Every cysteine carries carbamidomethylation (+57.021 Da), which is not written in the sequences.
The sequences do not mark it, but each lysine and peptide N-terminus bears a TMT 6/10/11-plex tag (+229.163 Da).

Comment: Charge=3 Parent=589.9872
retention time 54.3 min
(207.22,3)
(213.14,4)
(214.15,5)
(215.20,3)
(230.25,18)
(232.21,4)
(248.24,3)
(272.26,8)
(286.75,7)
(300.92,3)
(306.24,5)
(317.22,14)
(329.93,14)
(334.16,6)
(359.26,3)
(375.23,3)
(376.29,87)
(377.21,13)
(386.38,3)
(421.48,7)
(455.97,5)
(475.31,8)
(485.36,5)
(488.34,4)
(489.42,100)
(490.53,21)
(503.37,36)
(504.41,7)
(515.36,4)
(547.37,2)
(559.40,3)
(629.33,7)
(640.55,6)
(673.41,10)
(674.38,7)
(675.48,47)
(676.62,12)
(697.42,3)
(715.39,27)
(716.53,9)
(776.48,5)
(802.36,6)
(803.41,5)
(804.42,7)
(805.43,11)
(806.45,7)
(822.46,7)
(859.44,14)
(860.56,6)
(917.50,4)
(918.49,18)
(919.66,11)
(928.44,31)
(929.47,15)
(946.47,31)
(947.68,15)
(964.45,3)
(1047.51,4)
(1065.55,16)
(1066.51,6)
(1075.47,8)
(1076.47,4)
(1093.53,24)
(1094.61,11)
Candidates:
  SWPDSGSFWLK (0.99)
Modifications: only the fixed ones
Molecular formula: C79[13C]8H124N16[15N]2O21
Monoisotopic mass: 1766.9398 Da
Precursor error: +0.0 ppm
Share of listed intensity explained: 74%
Cleavages seen: 9 of 10
Protein match: Lactase/phlorizin hydrolase (Lct, F8VPT3)
Protein positions: 1717-1727
Protein's organism: Mus musculus
Order not shown by the fragments: P3-D4
Annotated peaks: 317.22 [b1+], 359.26 [y1-NH3+], 376.29 [y1+], 377.21 [y1+ M+1], 475.31 [a2+], 485.36 [b2-H2O+], 489.42 [y2+], 490.53 [y2+ M+1], 503.37 [b2+], 504.41 [b2+ M+1], 547.37 [b8++], 675.48 [y3+], 676.62 [y3+ M+1], 697.42 [b4-H2O+], 715.39 [b4+], 716.53 [b4+ M+1], 802.36 [b5+], 805.43 [y4-NH3+], 806.45 [y4-NH3+ M+1], 822.46 [y4+], 859.44 [b6+], 860.56 [b6+ M+1], 918.49 [a7+], 928.44 [b7-H2O+], 929.47 [b7-H2O+ M+1], 946.47 [b7+], 1065.55 [a8+], 1093.53 [b8+], 1094.61 [b8+ M+1]

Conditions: The sample comes from Mus musculus. Mice were treated with chemotherapy (doxorubicin, cyclophosphamide and paclitaxel) to relate intestinal inflammation, gut microbiome changes and cognitive changes. Proteins were quantified in one TMT multiplex combining treated and control samples, split into basic-pH super-fractions. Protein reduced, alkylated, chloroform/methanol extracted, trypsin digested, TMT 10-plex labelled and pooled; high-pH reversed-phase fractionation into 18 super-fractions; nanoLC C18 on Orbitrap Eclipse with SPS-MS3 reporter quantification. Proteolysis was carried out with trypsin. Spectra were acquired on Orbitrap Eclipse. MS2 resolution: low (0.5 m/z tolerance).